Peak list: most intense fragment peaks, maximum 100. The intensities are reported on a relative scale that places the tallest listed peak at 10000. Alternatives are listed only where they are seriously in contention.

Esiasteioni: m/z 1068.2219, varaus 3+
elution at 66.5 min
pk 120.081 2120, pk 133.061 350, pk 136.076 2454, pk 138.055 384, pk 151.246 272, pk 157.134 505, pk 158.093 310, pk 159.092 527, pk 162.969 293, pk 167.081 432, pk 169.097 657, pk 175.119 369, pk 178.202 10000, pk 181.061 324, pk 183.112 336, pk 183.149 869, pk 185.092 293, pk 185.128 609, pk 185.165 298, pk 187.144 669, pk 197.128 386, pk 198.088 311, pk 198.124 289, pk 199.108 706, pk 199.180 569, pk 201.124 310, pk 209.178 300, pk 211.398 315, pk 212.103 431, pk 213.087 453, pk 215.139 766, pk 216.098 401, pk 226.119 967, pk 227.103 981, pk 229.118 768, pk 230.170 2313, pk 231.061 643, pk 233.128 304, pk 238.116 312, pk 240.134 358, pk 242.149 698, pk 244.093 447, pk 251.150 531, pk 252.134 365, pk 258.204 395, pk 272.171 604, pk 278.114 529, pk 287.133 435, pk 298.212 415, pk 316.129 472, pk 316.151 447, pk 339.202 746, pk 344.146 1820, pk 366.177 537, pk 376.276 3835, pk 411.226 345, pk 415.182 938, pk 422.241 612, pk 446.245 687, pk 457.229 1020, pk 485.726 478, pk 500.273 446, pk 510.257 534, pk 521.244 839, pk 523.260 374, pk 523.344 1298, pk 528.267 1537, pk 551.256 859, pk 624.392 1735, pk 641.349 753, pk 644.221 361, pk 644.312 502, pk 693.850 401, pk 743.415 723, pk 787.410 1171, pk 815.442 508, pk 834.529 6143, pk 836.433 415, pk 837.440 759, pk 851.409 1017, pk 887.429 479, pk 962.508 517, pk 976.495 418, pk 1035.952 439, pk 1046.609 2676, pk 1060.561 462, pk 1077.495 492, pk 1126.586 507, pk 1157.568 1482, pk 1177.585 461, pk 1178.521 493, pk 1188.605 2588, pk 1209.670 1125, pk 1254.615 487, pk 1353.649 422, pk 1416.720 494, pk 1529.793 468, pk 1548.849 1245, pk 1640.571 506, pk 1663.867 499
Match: DDIIALYPQLM[Oxidation]HLDPEIYPDPLTFK[TMT6plex]
ID confidence: 0.95
Modified residues: oxidation on M11 and a TMT 6/10/11-plex tag on K25 | Formula: C147[13C]4H229N30[15N]O43S | Monoisotopic mass: 3201.6511 Da | Precursor mass error: -2.2 ppm | Share of listed intensity explained: 39% | Bonds covered: 13 of 24 | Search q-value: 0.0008 | From protein: Cytochrome P450 7A1 (Cyp7a1, Q64505) | Residues: 384-408 | Organism: Mus musculus | Observed mass: 3201.644 Da | Stretches of unproven order: Y7-L13, P15-I17, P19-D20, P21-L22
Matched peaks: 120.081 imm(F) | 136.076 imm(Y) | 230.170 cleaved tag | 231.061 b(2) | 298.212 internal IIA | 316.151 a(3) | 339.202 internal PQL | 344.146 b(3) | 366.177 internal HLD | 376.276 y(1) | 457.229 b(4) | 500.273 a(5) | 510.257 b(5)-18 | 523.344 y(2) | 528.267 b(5) | 624.392 y(3) | 641.349 b(6) | 834.529 y(5) | 1046.609 y(7) | 1209.670 y(8) | 1548.849 y(11) | 1663.867 y(12)

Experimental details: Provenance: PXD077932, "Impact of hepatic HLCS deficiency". This sample is of Mus musculus origin. Experimental condition: run type: fraction series; material: liver; genotype: Hlcs floxed; time: 24 h fasted; tmt mix: eGFP-injected control and iCre-injected Hlcs liver knockout; fraction: 1. Digestion protease: trypsin. Instrument: Orbitrap Fusion Lumos; fragmentation: HCD.